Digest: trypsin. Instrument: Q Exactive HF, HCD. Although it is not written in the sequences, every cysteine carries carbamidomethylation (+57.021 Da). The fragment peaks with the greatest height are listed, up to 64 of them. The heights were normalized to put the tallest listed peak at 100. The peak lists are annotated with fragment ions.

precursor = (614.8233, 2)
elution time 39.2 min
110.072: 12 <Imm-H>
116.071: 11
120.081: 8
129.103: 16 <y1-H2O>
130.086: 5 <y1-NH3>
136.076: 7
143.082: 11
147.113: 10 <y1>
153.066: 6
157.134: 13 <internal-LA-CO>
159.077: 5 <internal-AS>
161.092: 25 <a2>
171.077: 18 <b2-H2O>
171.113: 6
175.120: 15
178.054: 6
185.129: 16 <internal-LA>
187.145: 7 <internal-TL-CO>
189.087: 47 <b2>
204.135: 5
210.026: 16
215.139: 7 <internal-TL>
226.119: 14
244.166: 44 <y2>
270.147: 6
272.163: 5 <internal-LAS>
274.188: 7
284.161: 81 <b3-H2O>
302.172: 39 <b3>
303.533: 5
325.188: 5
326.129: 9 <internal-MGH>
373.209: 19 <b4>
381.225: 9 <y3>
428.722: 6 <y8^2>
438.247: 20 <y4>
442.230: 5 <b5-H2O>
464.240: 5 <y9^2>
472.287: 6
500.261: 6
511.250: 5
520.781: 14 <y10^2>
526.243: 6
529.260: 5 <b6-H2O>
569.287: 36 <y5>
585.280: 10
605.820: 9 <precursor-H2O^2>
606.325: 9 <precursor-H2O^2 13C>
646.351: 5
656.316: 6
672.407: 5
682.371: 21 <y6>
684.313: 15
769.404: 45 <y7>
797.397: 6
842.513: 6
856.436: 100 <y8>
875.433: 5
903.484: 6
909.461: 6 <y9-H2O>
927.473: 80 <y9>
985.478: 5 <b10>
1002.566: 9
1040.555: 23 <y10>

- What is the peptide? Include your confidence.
  STLASSIMGHPK (confident)

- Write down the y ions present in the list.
  y1, y2, y3, y4, y5, y6, y7, y8, y9 and y10.

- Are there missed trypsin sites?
  There are none.

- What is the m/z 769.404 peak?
  The ion y7 gives the peak at m/z 769.404; it corresponds to the last 7 residues (SIMGHPK), charge 1+.